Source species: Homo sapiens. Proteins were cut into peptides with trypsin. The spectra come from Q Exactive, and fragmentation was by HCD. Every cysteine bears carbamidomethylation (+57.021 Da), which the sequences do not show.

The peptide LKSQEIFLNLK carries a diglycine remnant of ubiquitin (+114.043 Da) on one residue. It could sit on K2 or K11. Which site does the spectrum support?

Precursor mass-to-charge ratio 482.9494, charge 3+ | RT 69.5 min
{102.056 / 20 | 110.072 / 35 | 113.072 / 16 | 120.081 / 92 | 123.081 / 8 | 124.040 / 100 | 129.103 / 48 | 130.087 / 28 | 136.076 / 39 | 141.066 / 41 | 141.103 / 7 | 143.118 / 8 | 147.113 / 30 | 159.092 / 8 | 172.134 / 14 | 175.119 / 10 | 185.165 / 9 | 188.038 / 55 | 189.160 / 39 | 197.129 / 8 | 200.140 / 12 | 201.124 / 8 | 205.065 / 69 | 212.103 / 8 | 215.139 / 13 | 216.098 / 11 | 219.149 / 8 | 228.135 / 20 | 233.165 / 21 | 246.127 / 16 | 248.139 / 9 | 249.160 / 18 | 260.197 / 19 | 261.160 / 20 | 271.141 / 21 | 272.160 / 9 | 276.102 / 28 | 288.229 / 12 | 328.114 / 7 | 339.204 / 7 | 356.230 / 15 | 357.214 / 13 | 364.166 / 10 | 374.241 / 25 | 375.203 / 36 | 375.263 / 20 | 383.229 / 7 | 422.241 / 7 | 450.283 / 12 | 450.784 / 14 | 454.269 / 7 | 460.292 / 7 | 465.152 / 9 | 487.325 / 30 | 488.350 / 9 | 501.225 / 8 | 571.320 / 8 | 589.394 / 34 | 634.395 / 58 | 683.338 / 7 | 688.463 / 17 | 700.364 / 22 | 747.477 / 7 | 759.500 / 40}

K2 carries the modification: LK[GG]SQEIFLNLK. Supporting ion data: y1 at 147.113, y4 at 487.325 and y5 at 634.395. Fit: K2, not K11.

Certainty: 0.99
Ions assigned: 102.056 = E immonium, 120.081 = F immonium, 129.103 = y1-H2O, 130.087 = y1-NH3, 147.113 = y1, 260.197 = y2, 339.204 = b2-NH3, 356.230 = b2, 357.214 = y3-NH3, 374.241 = y3, 375.203 = internal FLN, 487.325 = y4, 571.320 = b4, 634.395 = y5, 683.338 = b5-NH3, 700.364 = b5, 747.477 = y6